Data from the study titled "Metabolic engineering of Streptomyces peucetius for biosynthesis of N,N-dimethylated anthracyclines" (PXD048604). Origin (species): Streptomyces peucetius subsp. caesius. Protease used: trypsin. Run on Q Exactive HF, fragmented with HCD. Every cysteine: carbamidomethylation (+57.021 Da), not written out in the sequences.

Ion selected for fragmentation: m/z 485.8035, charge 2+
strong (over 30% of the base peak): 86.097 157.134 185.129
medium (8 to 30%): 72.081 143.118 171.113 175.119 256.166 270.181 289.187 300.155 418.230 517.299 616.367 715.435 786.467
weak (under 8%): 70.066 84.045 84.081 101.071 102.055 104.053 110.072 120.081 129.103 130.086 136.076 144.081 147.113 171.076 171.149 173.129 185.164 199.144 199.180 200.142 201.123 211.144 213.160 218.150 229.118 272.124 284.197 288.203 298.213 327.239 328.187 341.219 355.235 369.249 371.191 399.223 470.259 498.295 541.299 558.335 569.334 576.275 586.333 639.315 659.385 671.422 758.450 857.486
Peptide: ALAVVVEAAK (0.99)
Modifications: none; Monoisotopic mass: 969.5859 Da; Precursor error: +6.8 ppm; Matched intensity: 84%; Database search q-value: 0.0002; Protein: Trigger factor (tig, A0ABY6I559); Location: 414-423; Protein's organism: Streptomyces peucetius; Measured neutral mass: 969.592 Da; Order taken from the database: A1-L2
Marked peaks: 72.081 (imm V), 84.045 (imm E-H2O), 84.081 (imm K-NH3), 86.097 (imm L/I), 102.055 (imm E), 129.103 (y1-H2O+), 130.086 (y1-NH3+), 143.118 (AV-CO internal), 147.113 (y1+), 157.134 (a2+), 171.113 (AV internal), 171.149 (VV-CO internal), 185.129 (b2+), 199.144 (VV internal), 201.123 (y2-NH3+), 218.150 (y2+), 229.118 (VE internal), 256.166 (b3+), 270.181 (AVV internal), 272.124 (EAA internal), 284.197 (LAV internal), 289.187 (y3+), 298.213 (VVV internal), 300.155 (VEA internal), 327.239 (a4+), 328.187 (VVE internal), 355.235 (b4+), 369.249 (AVVV internal), 371.191 (VEAA internal), 399.223 (VVEA internal), 418.230 (y4+), 517.299 (y5+), 616.367 (y6+), 715.435 (y7+), 786.467 (y8+)